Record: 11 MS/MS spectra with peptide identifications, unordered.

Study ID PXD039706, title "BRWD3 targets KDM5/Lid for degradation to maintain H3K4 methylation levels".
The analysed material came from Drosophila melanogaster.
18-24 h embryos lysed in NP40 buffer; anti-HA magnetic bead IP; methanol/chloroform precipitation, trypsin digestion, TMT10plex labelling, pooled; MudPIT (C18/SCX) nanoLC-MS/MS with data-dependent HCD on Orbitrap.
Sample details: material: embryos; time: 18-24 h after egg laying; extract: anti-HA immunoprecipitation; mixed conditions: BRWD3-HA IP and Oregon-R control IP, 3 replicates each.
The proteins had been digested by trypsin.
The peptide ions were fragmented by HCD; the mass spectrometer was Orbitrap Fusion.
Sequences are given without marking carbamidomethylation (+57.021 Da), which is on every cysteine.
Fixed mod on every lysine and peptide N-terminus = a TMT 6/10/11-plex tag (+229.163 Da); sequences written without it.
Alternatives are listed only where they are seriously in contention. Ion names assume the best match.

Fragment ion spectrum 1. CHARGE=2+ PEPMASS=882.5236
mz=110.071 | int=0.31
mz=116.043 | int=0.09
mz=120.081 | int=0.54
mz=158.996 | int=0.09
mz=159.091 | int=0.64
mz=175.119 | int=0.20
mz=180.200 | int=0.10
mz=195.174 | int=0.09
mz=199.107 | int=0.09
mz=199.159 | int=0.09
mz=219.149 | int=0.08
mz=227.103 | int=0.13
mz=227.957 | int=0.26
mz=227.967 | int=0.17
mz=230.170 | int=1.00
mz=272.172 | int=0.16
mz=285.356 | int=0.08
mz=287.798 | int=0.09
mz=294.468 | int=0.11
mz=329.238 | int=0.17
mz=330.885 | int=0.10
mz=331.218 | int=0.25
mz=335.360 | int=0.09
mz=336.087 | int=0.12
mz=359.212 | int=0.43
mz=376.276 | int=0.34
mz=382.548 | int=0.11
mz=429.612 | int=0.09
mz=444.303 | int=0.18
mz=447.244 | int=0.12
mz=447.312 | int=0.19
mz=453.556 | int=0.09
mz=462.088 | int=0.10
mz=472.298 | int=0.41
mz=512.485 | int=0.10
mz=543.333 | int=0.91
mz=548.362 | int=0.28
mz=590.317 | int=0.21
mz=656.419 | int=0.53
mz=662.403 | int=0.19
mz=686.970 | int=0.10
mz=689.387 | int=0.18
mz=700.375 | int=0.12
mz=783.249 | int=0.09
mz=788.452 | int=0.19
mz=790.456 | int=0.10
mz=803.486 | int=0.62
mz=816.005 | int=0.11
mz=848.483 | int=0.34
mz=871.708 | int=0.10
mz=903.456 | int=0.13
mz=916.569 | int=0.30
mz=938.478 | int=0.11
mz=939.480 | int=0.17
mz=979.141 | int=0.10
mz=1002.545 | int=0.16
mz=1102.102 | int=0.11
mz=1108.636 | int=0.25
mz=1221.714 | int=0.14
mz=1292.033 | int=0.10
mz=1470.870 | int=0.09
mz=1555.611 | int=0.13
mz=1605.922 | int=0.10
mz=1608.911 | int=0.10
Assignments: 120.081 (immonium F); 159.091 (immonium W); 230.170 (tag ion); 331.218 (a1); 359.212 (b1); 376.276 (y1); 444.303 (a2); 447.312 (y2); 472.298 (b2); 543.333 (b3); 548.362 (y3); 656.419 (b4); 662.403 (y4); 803.486 (b5); 848.483 (y5); 916.569 (b6); 1108.636 (y7); 1221.714 (y8)
Sequences that fit:
#1 ELALFLWNTAK (confidence 0.99)
Chemical formula: C79[13C]8H136N16[15N]2O20 | Order not fixed by the main ion series: none

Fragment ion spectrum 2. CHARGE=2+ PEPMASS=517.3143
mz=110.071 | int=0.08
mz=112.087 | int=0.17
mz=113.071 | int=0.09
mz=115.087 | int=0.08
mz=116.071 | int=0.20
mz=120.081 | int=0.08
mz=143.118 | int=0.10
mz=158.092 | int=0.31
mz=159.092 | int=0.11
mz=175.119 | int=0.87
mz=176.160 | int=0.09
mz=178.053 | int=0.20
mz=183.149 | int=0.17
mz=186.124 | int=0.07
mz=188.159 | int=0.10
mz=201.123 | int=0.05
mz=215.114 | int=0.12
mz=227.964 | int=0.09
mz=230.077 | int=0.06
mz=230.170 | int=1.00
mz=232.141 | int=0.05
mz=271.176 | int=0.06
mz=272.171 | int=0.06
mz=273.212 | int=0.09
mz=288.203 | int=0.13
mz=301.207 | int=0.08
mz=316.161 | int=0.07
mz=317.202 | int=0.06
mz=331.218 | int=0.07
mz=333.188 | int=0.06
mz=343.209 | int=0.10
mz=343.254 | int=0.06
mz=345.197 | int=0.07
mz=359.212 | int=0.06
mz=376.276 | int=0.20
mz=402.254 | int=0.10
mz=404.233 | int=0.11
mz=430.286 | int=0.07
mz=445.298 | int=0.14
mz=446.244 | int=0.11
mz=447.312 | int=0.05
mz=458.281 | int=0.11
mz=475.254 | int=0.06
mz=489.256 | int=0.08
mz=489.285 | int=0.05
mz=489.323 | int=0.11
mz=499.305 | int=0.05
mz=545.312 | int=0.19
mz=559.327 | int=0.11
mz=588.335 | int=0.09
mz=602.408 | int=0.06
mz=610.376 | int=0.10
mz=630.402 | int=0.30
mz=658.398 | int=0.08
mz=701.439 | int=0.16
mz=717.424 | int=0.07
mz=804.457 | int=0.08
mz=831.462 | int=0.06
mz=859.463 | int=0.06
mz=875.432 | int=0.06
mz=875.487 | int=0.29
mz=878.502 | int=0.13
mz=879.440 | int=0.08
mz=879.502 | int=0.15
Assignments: 112.087 (immonium R-NH3); 158.092 (y1-NH3); 175.119 (y1); 215.114 (y2-NH3); 230.170 (tag ion); 232.141 (y2); 316.161 (y3-NH3); 317.202 (b1); 333.188 (y3); 359.212 (y7^2); 404.233 (b2); 489.323 (a3); 499.305 (b3-H2O); 602.408 (a4); 630.402 (b4); 701.439 (b5); 717.424 (y7)
Sequences that fit:
#1 SSLLATGR (confidence 0.99)
Chemical formula: C41[13C]4H81N12[15N]O14 | Order not fixed by the main ion series: none

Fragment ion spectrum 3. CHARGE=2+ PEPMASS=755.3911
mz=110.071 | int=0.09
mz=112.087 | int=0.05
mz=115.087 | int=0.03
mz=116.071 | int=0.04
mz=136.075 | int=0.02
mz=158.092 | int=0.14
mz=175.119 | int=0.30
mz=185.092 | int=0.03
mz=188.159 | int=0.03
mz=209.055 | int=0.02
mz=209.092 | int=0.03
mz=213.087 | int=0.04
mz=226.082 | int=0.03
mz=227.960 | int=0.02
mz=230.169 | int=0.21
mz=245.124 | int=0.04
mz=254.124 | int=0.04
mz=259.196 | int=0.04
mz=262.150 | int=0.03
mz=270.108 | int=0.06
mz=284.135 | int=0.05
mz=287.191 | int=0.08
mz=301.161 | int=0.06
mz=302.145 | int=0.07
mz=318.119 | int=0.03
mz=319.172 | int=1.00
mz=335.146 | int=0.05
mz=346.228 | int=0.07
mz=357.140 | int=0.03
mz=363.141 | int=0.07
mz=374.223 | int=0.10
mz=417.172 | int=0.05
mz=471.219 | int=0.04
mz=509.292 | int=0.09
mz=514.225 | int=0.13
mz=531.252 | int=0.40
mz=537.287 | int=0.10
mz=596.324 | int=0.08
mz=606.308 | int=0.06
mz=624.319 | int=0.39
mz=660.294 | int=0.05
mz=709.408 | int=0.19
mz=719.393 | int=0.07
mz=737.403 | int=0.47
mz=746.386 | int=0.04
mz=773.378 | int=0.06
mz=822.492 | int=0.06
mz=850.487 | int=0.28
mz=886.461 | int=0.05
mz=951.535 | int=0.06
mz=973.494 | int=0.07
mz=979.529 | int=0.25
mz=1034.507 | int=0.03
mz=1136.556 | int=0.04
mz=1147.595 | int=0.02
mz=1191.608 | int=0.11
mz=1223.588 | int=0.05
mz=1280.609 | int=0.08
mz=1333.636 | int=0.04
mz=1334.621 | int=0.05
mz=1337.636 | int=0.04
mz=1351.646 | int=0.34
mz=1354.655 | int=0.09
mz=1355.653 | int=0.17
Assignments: 112.087 (immonium R-NH3); 136.075 (immonium Y); 158.092 (y1-NH3); 175.119 (y1); 185.092 (int(PD-CO)); 213.087 (int(PD)); 230.169 (tag ion); 245.124 (y2-NH3); 259.196 (a1); 262.150 (y2); 270.108 (int(PDG)); 287.191 (b1); 301.161 (y3-H2O); 302.145 (y3-NH3); 319.172 (y3); 346.228 (a2); 357.140 (int(PDGS)); 374.223 (b2); 417.172 (y4-NH3); 509.292 (a3); 514.225 (y5-NH3); 531.252 (y5); 537.287 (b3); 596.324 (a4); 606.308 (b4-H2O); 624.319 (b4); 660.294 (y6); 709.408 (a5); 719.393 (b5-H2O); 737.403 (b5); 746.386 (parent-H2O^2); 773.378 (y7); 822.492 (a6); 850.487 (b6); 886.461 (y8); 951.535 (a7); 973.494 (y9); 979.529 (b7); 1136.556 (y10); 1191.608 (b9); 1223.588 (y11)
Sequences that fit:
#1 GSYSLIEPDGSR (confidence 0.99)
Chemical formula: C62[13C]4H105N16[15N]O23 | Order not fixed by the main ion series: P8-D9

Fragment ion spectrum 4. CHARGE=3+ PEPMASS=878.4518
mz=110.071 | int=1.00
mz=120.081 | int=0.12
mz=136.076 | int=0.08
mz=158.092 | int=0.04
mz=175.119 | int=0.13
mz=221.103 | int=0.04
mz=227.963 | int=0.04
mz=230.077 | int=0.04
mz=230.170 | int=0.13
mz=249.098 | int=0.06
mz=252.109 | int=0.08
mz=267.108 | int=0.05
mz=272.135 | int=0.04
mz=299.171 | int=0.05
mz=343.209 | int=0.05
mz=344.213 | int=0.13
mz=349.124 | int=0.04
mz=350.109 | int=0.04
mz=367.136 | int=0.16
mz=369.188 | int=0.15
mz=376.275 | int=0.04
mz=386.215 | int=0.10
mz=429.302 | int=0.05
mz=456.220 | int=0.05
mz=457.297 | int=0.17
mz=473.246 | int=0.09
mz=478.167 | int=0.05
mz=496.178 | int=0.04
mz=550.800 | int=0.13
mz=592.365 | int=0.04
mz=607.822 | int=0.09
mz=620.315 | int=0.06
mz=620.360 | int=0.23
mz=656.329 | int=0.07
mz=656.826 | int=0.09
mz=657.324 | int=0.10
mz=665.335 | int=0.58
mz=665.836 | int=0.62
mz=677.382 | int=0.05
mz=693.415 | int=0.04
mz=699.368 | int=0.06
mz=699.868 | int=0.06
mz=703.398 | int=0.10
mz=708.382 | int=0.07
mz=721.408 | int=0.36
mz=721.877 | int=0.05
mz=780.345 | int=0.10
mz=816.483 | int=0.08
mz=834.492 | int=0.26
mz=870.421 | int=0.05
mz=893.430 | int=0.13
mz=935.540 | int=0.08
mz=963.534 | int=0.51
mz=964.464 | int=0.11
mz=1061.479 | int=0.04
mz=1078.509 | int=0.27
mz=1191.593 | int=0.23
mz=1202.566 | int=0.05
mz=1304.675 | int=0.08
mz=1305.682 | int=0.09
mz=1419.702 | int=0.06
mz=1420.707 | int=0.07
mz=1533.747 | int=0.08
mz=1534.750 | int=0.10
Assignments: 110.071 (immonium H); 120.081 (immonium F); 136.076 (immonium Y); 158.092 (y1-NH3); 175.119 (y1); 230.077 (int(ND)); 230.170 (tag ion); 249.098 (int(EH-H2O)); 252.109 (int(HN)); 267.108 (int(EH)); 272.135 (y2-NH3); 299.171 (int(INA)); 344.213 (b1); 367.136 (int(HND)); 369.188 (y3-NH3); 386.215 (y3); 429.302 (a2); 456.220 (y4-NH3); 457.297 (b2); 473.246 (y4); 496.178 (int(EHND)); 550.800 (b7^2); 592.365 (a3); 607.822 (b8^2); 620.315 (y5); 620.360 (b3); 656.329 (b9-H2O^2); 656.826 (b9-NH3^2); 657.324 (b9-NH3^2 iso1); 665.335 (b9^2); 665.836 (b9^2 iso1); 693.415 (a4); 703.398 (b4-H2O); 721.408 (b4); 721.877 (b10^2); 780.345 (y6); 816.483 (b5-H2O); 834.492 (b5); 893.430 (y7); 935.540 (a6); 963.534 (b6); 964.464 (y8); 1061.479 (y9-NH3); 1078.509 (y9); 1191.593 (y10); 1304.675 (y11); 1305.682 (y11 iso1); 1419.702 (y12); 1420.707 (y12 iso1); 1533.747 (y13); 1534.750 (y13 iso1)
Sequences that fit:
#1 NLYTLEHNDIINALCFSPNR (confidence 0.99)
Chemical formula: C113[13C]4H182N31[15N]O35S | Order not fixed by the main ion series: P18-N19

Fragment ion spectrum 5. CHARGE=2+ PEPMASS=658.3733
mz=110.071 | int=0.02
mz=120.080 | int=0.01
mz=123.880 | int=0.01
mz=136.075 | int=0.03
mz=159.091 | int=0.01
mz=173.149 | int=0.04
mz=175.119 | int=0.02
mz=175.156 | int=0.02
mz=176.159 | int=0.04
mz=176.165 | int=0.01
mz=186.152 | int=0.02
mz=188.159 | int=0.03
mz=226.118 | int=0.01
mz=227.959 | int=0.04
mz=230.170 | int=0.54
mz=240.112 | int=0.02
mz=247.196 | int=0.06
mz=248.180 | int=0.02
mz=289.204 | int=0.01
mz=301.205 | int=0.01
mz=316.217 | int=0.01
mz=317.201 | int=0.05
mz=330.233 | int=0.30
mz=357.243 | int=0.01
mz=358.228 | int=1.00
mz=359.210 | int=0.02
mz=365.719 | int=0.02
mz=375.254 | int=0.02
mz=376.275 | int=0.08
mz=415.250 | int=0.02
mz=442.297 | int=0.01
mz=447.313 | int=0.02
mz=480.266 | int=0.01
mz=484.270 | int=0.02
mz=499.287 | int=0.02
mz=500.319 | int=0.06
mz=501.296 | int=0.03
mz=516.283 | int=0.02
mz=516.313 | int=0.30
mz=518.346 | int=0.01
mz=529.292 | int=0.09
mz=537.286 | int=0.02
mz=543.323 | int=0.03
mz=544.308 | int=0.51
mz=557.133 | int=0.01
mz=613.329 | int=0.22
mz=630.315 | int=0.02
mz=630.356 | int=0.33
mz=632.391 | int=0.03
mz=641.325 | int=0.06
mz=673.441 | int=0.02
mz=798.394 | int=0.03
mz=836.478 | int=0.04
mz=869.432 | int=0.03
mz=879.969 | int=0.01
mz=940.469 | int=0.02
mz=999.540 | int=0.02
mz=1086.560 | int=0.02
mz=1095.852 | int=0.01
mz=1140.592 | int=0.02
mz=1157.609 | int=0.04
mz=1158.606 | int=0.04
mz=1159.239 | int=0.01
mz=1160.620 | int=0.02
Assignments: 120.080 (immonium F); 136.075 (immonium Y); 230.170 (tag ion); 289.204 (a1); 317.201 (b1); 376.275 (y1); 447.313 (y2); 480.266 (b2); 518.346 (y3); 537.286 (b3); 632.391 (y4); 798.394 (b5); 836.478 (y6); 869.432 (b6); 940.469 (b7); 999.540 (y7)
Sequences that fit:
#1 SYGFNAAK (confidence 0.90)
Chemical formula: C55[13C]8H96N12[15N]2O16 | Order not fixed by the main ion series: none

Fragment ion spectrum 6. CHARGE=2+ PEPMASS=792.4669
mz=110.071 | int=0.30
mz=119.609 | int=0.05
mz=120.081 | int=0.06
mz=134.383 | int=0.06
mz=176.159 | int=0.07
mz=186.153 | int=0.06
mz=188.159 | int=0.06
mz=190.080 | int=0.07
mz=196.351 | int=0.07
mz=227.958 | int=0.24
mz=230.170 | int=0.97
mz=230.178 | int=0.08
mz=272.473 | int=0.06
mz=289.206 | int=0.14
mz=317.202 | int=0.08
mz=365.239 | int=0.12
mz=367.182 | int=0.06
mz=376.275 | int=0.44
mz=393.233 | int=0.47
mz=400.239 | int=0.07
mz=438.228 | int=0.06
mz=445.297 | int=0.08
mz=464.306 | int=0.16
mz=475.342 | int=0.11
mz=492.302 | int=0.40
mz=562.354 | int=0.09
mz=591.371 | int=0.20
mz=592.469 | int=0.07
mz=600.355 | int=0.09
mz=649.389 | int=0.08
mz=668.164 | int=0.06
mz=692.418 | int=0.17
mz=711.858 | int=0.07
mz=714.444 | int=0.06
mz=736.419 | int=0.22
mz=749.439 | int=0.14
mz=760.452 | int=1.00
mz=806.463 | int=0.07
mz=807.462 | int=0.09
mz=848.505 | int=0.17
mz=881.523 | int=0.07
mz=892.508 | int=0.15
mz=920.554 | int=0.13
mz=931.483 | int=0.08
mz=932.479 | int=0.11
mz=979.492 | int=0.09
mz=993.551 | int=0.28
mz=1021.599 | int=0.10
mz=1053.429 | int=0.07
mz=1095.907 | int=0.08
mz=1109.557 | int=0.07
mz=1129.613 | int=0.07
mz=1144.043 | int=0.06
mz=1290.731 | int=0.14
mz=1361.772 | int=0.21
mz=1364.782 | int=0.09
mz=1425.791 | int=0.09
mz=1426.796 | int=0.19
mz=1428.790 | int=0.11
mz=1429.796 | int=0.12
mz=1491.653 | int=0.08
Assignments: 230.170 (tag ion); 365.239 (a1); 376.275 (y1); 393.233 (b1); 464.306 (a2); 492.302 (b2); 562.354 (y2); 591.371 (b3); 649.389 (y3); 692.418 (b4); 736.419 (y4); 749.439 (b5); 848.505 (b6); 892.508 (y6); 993.551 (y7)
Sequences that fit:
#1 YVVTGVSSWK (confidence 0.99)
Chemical formula: C69[13C]8H120N14[15N]2O19 | Order not fixed by the main ion series: none

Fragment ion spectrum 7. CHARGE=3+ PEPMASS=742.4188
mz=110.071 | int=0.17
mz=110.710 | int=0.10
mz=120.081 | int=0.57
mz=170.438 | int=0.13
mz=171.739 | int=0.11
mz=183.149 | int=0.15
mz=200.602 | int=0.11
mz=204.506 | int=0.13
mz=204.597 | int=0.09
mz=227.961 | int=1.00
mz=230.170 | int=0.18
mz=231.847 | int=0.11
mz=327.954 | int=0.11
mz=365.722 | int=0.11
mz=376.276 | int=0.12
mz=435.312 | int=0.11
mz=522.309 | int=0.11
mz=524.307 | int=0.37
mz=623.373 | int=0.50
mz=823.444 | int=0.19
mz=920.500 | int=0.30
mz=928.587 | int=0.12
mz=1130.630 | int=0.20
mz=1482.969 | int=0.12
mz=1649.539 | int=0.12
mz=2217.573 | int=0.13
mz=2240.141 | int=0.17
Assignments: 120.081 (immonium F); 230.170 (tag ion); 524.307 (b2); 623.373 (b3); 823.444 (y6); 920.500 (y7); 1130.630 (y9)
Sequences that fit:
#1 FFVPVFEPLPPQYFLR (confidence 0.90)
Chemical formula: C111[13C]4H162N21[15N]O23 | Order not fixed by the main ion series: F1-F2, P4-E7, P8-L9, P11-R16

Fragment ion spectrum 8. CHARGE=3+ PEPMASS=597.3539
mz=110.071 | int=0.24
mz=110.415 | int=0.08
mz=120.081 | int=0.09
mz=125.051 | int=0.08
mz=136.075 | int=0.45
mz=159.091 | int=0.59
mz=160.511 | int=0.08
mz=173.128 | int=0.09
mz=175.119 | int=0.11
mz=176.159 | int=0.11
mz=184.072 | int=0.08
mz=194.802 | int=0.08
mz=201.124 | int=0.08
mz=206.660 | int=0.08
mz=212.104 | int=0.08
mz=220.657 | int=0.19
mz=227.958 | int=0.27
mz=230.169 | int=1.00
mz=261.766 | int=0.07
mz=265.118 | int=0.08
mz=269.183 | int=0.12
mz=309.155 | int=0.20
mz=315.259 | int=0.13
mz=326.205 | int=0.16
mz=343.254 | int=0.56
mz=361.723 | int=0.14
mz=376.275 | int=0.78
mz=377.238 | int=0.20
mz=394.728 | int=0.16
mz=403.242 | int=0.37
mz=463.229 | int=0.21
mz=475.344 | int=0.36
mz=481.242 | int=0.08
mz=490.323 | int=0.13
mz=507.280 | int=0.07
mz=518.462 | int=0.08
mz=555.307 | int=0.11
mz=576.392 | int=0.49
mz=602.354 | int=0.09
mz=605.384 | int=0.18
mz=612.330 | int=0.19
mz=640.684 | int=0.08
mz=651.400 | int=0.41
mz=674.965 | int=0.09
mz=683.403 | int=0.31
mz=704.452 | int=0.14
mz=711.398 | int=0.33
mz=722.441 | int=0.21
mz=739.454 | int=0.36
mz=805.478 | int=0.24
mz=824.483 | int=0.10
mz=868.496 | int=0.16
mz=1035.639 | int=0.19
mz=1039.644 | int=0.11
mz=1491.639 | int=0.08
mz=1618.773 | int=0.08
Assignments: 136.075 (immonium Y); 230.169 (tag ion); 309.155 (int(PPN)); 315.259 (a1); 343.254 (b1); 376.275 (y1); 475.344 (y2); 481.242 (int(PPNAT)); 576.392 (y3); 651.400 (b4); 722.441 (b5); 739.454 (y4); 805.478 (b6-H2O); 868.496 (y5)
Sequences that fit:
#1 IPPNATVEYTVK (confidence 0.99)
Chemical formula: C77[13C]8H138N16[15N]2O23 | Order not fixed by the main ion series: P2-N4, T6-V7

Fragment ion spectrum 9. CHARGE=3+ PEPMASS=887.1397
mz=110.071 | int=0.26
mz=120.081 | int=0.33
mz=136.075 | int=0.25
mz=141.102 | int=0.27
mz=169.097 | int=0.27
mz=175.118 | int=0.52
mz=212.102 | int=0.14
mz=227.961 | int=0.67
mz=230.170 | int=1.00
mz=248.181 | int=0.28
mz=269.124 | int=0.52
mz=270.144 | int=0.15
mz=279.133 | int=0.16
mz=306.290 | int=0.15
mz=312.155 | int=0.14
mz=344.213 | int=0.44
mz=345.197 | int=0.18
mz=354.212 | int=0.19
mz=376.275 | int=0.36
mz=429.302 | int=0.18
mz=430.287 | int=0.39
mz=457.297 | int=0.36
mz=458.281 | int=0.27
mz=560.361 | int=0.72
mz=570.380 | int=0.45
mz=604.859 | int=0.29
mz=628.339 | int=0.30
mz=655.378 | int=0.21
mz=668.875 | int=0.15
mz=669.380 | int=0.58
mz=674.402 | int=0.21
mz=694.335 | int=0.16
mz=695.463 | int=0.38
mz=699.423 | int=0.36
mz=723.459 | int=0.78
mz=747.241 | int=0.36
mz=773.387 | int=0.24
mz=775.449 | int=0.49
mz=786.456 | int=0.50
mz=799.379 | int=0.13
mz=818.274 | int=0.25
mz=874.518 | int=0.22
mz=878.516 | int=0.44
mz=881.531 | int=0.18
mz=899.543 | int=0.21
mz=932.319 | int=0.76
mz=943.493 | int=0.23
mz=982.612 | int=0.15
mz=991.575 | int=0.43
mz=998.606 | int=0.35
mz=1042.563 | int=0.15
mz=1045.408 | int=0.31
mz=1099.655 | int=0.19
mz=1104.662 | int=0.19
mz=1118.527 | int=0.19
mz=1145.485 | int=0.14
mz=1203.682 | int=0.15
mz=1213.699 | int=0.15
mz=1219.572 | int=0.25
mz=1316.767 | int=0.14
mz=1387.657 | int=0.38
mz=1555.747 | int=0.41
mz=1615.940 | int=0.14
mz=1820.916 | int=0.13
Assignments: 175.118 (y1); 230.170 (tag ion); 430.287 (b2); 694.335 (y12^2); 695.463 (a5); 723.459 (b5); 991.575 (b9); 1104.662 (b10); 1118.527 (y9); 1219.572 (y10); 1387.657 (y12); 1555.747 (y14)
Sequences that fit:
#1 LSPPVPGGGLPAPATCEVEQALNR (confidence 0.90)
Chemical formula: C113[13C]4H192N31[15N]O36S | Order not fixed by the main ion series: L1-S2, P3-V5, P6-G9, P11-A12, P13-A14, C16-N23

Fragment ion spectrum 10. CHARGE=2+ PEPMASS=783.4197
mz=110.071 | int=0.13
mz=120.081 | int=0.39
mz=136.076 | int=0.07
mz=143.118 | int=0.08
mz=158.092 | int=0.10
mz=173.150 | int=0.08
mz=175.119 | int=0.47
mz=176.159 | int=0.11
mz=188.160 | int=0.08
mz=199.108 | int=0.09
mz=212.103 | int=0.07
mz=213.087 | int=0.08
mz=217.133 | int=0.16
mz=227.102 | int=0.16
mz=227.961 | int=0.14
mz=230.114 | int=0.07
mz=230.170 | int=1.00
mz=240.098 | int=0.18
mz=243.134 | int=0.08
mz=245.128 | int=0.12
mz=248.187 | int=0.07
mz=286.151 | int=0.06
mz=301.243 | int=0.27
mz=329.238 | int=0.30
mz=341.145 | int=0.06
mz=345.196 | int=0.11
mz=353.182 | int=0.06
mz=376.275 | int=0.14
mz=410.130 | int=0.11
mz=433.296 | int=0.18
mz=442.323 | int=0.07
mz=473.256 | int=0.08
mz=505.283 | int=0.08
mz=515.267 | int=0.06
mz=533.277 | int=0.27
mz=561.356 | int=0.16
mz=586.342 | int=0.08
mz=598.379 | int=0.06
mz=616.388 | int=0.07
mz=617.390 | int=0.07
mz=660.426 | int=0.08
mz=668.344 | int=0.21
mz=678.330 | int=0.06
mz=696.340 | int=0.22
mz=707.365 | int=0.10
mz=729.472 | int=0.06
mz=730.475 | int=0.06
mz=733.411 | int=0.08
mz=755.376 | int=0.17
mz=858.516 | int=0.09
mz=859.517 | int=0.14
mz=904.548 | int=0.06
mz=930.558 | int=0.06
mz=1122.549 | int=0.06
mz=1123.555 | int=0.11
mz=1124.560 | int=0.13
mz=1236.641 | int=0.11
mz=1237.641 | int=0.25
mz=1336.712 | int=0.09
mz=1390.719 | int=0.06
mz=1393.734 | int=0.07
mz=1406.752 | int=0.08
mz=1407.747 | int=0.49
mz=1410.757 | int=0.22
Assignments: 120.081 (immonium F); 158.092 (y1-NH3); 175.119 (y1); 230.170 (tag ion); 473.256 (b2); 586.342 (b3); 733.411 (b4); 1122.549 (b8)
Sequences that fit:
#1 ENLFASACAVVR (confidence 0.90)
Chemical formula: C65[13C]4H113N18[15N]O20S | Order not fixed by the main ion series: E1-N2, A5-C8, A9-V11

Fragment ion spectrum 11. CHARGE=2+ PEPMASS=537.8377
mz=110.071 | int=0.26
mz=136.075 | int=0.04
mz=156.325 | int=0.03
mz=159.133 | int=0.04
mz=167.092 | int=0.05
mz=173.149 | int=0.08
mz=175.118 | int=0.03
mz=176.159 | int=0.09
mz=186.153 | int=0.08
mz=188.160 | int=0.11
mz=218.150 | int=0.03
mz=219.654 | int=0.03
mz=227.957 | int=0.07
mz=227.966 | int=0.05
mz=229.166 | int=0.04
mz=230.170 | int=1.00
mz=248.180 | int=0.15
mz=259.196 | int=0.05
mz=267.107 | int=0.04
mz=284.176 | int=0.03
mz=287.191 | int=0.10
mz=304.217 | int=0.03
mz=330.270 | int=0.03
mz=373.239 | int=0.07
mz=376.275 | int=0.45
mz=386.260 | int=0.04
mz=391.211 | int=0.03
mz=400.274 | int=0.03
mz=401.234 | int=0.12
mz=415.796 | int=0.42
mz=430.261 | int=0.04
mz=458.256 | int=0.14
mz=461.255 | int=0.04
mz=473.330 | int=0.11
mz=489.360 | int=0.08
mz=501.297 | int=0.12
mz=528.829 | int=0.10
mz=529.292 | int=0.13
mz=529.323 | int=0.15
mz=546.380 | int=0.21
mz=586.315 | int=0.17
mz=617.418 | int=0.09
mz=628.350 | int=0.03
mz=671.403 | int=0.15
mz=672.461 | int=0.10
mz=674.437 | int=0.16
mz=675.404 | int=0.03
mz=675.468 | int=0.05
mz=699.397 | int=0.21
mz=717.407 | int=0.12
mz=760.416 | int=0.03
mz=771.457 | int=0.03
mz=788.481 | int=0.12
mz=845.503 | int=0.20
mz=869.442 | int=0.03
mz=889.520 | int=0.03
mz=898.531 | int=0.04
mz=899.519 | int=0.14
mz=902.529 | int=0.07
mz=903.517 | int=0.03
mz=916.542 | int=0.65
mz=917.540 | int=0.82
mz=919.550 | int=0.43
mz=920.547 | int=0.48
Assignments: 230.170 (tag ion); 259.196 (a1); 287.191 (b1); 373.239 (a2); 376.275 (y1); 401.234 (b2); 430.261 (a3); 458.256 (b3); 489.360 (y2); 501.297 (a4); 528.829 (parent-H2O^2); 529.292 (b4); 529.323 (parent-NH3^2); 546.380 (y3); 586.315 (b5); 617.418 (y4); 671.403 (a6); 674.437 (y5); 699.397 (b6); 771.457 (y6-NH3); 788.481 (y6)
Sequences that fit:
#1 GNGAGLK (confidence 0.99)
Chemical formula: C41[13C]8H85N11[15N]2O13 | Order not fixed by the main ion series: none